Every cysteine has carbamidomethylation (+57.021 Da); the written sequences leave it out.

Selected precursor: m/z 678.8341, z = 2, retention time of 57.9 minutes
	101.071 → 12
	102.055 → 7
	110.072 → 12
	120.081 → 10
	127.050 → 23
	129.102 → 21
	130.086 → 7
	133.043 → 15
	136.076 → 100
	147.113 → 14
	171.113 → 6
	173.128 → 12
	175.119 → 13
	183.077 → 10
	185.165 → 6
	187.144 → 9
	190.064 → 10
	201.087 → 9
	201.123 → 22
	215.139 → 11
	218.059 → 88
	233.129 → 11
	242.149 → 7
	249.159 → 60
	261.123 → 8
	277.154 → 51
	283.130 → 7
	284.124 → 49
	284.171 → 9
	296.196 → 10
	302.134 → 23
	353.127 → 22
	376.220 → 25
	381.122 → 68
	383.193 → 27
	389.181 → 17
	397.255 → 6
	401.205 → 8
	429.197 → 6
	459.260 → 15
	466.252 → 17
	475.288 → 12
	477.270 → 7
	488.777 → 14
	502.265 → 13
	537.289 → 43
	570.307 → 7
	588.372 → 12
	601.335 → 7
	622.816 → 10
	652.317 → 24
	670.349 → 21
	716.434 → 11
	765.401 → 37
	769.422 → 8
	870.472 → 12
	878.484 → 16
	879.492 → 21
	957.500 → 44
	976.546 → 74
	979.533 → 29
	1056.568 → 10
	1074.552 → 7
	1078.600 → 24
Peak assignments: imm. Q 101.071 | y1-H2O 129.102 | y1-NH3 130.086 | a1 133.043 | imm. Y 136.076 | y1 147.113 | a2 190.064 | y2-NH3 201.123 | b2 218.059 | a3 353.127 | y4 376.220 | b3 381.122 | internal PYQ 389.181 | y5 475.288 | y9++ 488.777 | internal PYQL 502.265 | y10++ 570.307 | y6 588.372 | internal PYQLV 601.335 | y7 716.434 | y8 879.492 | y9 976.546
Possible sequences:
#1 CGYPYQLVGTAK (99%)
Modifications: only the fixed ones
Molecular formula: C61H93N15O18S
Calculated monoisotopic mass: 1355.6544 Da
Explained intensity: 45%
Cleavages seen: 8 of 11
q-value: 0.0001
Protein's organism: Giardia intestinalis
Residues whose order the peaks leave open: C1-G2, G9-A11
Apparently also in the isolation window: YIVTIIDAPGHR (2+), giving y1 175.119 | b2 277.154 | y4 466.252 | b4 477.270 | y5 537.289 | y6 652.317 | y7 765.401 | y8 878.484 | y9 979.533 | y10 1078.600

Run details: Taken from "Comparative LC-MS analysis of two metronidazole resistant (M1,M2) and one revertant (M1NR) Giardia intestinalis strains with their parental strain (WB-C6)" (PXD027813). Derived from Giardia lamblia ATCC 50803. Proteomic comparison of two UV-mutagenesis-derived, in vitro selected metronidazole-resistant Giardia intestinalis lines (M1, M2) and a spontaneous sensitive revertant (M1NR) with their parental line WB-C6, to find changes underlying metronidazole resistance. Four replicates per line were grown without metronidazole; M1 was also grown with 20 µM metronidazole. Proteolysis: trypsin. For these measurements the instrument was Q Exactive Plus and fragmentation was done by HCD.